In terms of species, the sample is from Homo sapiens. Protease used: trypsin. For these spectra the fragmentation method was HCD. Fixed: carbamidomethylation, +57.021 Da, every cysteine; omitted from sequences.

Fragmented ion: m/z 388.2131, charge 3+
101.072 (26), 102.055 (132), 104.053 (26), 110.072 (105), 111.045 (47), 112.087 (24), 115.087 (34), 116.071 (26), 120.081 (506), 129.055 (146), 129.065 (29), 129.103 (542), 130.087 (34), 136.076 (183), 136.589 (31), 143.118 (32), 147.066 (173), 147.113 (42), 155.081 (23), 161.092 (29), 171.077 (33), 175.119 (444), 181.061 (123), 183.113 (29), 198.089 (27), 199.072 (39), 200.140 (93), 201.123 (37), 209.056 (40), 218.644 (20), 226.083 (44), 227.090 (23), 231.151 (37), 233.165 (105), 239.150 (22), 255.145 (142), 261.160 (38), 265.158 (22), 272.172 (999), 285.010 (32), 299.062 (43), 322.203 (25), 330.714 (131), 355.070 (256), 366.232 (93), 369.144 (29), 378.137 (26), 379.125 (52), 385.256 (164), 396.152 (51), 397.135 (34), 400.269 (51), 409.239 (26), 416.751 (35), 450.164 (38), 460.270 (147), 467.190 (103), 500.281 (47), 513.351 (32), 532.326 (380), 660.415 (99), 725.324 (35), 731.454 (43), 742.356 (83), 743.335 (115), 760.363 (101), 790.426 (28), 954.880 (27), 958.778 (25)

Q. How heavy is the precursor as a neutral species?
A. 1161.617 Da. Working: subtract the proton mass 1.00728 from the m/z, then multiply by 3.

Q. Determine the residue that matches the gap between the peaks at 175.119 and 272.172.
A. Spacing 97.053 -> proline (P), residue mass 97.053.

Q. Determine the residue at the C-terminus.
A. Arginine, R.

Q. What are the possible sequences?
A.
#1 ENSTAKFIPR (confident, 99%)

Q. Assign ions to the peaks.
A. 102.055 (a1), 112.087 (immonium R-NH3), 120.081 (immonium F), 136.589 (y2++), 175.119 (y1), 200.140 (internal-AK), 226.083 (b2-H2O), 233.165 (internal-FI-CO), 255.145 (y2-NH3), 261.160 (internal-FI), 272.172 (y2), 322.203 (y5-NH3++), 330.714 (y5++), 366.232 (y6++), 385.256 (y3), 416.751 (y7++), 460.270 (y8++), 532.326 (y4), 660.415 (y5), 731.454 (y6), 760.363 (b7-H2O)